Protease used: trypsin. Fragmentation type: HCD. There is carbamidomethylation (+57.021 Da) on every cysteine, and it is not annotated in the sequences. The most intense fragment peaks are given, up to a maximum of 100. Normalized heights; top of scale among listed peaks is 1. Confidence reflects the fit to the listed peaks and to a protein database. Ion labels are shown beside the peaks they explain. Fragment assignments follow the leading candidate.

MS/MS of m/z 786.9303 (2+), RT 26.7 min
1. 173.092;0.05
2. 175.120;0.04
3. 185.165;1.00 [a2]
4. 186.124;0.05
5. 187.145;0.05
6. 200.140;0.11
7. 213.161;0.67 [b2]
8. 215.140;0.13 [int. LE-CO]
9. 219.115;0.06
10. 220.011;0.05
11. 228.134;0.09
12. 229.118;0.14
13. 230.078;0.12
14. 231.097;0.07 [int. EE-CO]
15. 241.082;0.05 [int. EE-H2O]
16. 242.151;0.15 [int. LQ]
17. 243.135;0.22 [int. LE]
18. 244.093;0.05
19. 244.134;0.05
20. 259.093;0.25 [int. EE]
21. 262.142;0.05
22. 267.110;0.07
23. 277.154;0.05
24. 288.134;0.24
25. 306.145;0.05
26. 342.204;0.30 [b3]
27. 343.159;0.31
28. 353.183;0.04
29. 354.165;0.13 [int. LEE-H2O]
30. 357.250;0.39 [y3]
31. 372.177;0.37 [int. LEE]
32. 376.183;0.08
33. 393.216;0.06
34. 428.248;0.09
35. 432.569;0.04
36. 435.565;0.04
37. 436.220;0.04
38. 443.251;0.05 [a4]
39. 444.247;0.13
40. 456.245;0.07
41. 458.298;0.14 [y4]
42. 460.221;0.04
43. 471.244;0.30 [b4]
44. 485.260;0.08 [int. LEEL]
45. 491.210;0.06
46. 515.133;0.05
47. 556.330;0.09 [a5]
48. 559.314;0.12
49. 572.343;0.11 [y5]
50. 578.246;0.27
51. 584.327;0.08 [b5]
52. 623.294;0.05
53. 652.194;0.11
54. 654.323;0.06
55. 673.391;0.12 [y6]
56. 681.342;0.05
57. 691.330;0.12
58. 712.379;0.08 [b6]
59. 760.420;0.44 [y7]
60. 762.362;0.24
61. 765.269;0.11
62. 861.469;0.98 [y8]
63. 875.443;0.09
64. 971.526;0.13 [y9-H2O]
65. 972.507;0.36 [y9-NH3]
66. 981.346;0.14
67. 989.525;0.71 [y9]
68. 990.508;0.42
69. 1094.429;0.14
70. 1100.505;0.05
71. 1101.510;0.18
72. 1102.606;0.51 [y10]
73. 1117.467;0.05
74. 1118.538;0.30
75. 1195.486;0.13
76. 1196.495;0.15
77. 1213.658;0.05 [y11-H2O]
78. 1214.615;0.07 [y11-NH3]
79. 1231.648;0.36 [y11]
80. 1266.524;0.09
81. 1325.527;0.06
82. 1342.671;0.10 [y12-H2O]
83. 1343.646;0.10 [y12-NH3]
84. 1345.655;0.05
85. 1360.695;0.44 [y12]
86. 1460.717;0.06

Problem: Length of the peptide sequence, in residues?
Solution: The peptide is 14 residues long.

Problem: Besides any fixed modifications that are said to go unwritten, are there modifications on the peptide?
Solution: Modifications to report: none.

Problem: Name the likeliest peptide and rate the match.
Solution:
1) VLEELQTSTNTPLK (0.99)
Probable co-eluting peptide: IDNIQDIAISDNDK (2+), giving 229.118 -> b2; 262.142 -> y2; 343.159 -> b3; 376.183 -> y3; 456.245 -> b4; 491.210 -> y4; 691.330 -> y6; 762.362 -> y7; 875.443 -> y8; 1118.538 -> y10; 1345.655 -> y12